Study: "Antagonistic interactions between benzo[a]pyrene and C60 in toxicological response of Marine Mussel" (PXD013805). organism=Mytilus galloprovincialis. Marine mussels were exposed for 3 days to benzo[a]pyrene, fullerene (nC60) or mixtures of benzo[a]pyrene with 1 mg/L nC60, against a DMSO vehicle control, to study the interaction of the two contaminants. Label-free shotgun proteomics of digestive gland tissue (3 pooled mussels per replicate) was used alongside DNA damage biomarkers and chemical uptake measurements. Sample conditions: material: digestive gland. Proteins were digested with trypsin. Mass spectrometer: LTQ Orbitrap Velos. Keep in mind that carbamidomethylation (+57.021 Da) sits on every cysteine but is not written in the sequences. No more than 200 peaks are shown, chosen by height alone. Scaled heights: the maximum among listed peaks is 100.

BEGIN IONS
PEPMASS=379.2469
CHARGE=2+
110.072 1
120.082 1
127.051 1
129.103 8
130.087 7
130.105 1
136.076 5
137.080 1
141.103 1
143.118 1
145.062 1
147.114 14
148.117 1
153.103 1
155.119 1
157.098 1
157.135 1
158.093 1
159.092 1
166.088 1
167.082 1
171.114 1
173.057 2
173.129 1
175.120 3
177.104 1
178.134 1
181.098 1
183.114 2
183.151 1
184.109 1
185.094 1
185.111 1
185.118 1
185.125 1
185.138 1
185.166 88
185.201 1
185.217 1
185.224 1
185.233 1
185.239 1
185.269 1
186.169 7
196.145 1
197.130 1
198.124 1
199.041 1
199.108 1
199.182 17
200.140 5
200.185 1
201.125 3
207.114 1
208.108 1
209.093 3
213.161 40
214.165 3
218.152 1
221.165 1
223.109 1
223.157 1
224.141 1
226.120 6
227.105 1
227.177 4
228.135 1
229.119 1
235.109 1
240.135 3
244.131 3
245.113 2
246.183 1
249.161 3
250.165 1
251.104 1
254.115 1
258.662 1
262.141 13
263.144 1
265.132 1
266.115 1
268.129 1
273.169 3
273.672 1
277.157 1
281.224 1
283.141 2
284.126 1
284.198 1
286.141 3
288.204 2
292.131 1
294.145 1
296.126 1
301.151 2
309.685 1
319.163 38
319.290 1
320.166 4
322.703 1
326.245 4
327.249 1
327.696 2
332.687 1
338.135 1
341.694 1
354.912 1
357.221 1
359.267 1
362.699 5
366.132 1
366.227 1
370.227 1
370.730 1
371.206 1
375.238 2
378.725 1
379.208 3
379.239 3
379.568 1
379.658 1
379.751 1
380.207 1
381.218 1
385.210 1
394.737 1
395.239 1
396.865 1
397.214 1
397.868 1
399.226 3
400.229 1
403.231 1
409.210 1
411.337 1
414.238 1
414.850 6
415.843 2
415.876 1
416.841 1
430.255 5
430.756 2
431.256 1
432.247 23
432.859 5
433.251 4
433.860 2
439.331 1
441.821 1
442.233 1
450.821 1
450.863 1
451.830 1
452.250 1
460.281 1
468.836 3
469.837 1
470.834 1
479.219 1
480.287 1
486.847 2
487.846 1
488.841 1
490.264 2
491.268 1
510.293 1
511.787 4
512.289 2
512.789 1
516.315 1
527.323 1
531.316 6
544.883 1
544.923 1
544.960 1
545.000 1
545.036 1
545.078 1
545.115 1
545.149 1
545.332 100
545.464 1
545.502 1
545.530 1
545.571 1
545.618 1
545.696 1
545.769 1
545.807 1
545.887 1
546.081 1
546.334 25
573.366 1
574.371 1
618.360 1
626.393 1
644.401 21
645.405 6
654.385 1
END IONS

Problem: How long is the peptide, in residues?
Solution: 7 residues.

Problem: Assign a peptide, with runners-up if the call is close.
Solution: LVLIGDK
Match probability: 98%
Other candidates: none

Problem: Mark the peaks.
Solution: 147.114 y1, 262.141 y2, 319.163 y3, 432.247 y4, 545.332 y5, 273.169 y5(2+), 644.401 y6, 322.703 y6(2+), 213.161 b2, 326.245 b3, 439.331 b4, 129.103 y1-H2O, 130.087 y1-NH3, 244.131 y2-H2O, 245.113 y2-NH3, 301.151 y3-H2O, 414.238 y4-H2O, 527.323 y5-H2O, 626.393 y6-H2O, 185.166 a2, 411.337 a4, 143.118 internal IG-CO, 145.062 internal GD-CO, 171.114 internal IG, 173.057 internal GD, 199.182 internal LI-CO, 227.177 internal LI, 284.198 internal LIG, 286.141 internal IGD, 399.226 internal LIGD, 130.105 y1-H2O iso1, 148.117 y1 iso1, 200.185 internal LI-CO iso1, 214.165 b2 iso1, 263.144 y2 iso1, 273.672 y5(2+) iso1, 320.166 y3 iso1, 327.249 b3 iso1, 400.229 internal LIGD iso1, 433.251 y4 iso1, 645.405 y6 iso1

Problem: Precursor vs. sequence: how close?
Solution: That is an error of +6.2 ppm, since the calculated m/z is 379.2445.

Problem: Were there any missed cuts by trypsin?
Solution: There are none.

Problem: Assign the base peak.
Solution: The identity of the m/z 545.332 peak is y5: the last 5 residues (LIGDK), charge 1+.

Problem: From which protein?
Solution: ATP synthase subunit gamma (MGAL_10B006323, A0A8B6FRX0), residues 126 to 132; it is shared, with other genes numbering 2.